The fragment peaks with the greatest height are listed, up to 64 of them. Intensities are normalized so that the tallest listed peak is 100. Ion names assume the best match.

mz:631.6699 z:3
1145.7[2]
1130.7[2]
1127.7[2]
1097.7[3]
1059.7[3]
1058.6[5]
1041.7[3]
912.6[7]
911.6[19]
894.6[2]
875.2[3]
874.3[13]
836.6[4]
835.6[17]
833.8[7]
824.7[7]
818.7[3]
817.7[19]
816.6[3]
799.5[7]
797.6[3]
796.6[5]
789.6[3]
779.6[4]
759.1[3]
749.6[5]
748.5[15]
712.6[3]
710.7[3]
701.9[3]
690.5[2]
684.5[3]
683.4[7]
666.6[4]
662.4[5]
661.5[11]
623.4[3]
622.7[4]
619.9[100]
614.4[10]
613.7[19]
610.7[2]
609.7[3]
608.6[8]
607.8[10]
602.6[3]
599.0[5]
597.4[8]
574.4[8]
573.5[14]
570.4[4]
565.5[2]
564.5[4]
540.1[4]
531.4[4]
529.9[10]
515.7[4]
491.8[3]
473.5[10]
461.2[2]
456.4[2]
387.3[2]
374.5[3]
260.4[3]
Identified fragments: 260.4 (y2), 473.5 (y4), 491.8 (y9++), 529.9 (b9++), 570.4 (b5), 573.5 (b10++), 574.4 (y5), 607.8 (b11-H2O++), 661.5 (y6), 683.4 (b6), 684.5 (b6 isotope), 748.5 (y7), 749.6 (y7 isotope), 796.6 (b7), 797.6 (b7 isotope), 817.7 (b15++), 835.6 (y8), 836.6 (y8 isotope), 874.3 (b16++), 894.6 (b8-NH3), 911.6 (b8), 912.6 (b8 isotope), 1058.6 (b9), 1059.7 (b9 isotope), 1097.7 (y10), 1127.7 (b10-H2O), 1145.7 (b10)
Proposed sequence: LNLNDLLDFSSSTNVLK (confidence 99%)
Mods: none
Molecular formula: C83H137N21O29
Error: -0.7 ppm
Explained intensity: 45%
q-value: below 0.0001

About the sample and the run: Organisms in this study: Bathymodiolus thermophilus and Bathymodiolus azoricus. Conditions of this sample: material: gill tissue. Protease used: trypsin. Low-resolution MS/MS; allow 0.5 m/z on fragment masses.